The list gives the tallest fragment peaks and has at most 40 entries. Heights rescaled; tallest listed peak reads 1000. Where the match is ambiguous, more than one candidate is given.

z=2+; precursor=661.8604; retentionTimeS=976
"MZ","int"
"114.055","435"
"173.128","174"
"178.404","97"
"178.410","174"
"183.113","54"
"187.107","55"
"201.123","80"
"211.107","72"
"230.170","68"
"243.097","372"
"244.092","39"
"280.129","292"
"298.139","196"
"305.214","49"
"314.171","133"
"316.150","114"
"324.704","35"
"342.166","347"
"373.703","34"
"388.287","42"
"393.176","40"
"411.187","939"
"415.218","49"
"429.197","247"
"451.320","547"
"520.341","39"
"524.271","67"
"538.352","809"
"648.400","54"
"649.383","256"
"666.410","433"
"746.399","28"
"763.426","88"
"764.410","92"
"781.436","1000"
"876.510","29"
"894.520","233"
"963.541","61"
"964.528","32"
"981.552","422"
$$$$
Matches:
- (ac)-AEVSIDQSK(tmtpro) - 0.99
Calculated monoisotopic mass: 1321.7050 Da
Error: +0.9 ppm
Backbone bonds with an ion: 8 of 8
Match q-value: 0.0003
Protein: Coiled-coil domain-containing protein 50 (CCDC50, Q8IVM0)
Protein positions: 2-10
Organism: Homo sapiens
Precursor neutral mass: 1321.706 Da
Order not fixed by the main ion series: none
Peak annotations:
y(1)+	451.320
y(2)+	538.352
y(3)+	666.410
y(4)+	781.436
y(5)+	894.520
y(6)+	981.552
b(1)+	114.055
b(2)+	243.097
b(3)+	342.166
b(4)+	429.197
y(2)-H2O+	520.341
y(3)-H2O+	648.400
y(3)-NH3+	649.383
y(4)-H2O+	763.426
y(4)-NH3+	764.410
y(5)-H2O+	876.510
y(6)-H2O+	963.541
y(6)-NH3+	964.528
b(4)-H2O+	411.187
b(5)-H2O+	524.271
a(3)+	314.171
SI-CO internal	173.128
SI-H2O internal	183.113
VS internal	187.107
SI internal	201.123
DQ internal	244.092
EVS-H2O internal	298.139
EVS internal	316.150
VSID internal	415.218
cleaved tag	305.214

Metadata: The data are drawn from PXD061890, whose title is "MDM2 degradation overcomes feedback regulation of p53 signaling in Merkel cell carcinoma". Organism: Homo sapiens. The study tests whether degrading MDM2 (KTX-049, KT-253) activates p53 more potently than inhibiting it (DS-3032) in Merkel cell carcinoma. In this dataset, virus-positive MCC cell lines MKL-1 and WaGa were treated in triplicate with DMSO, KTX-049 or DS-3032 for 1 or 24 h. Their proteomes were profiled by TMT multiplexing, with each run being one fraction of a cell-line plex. The proteins were cleaved with trypsin. Spectra were recorded on Orbitrap Fusion Lumos using HCD fragmentation.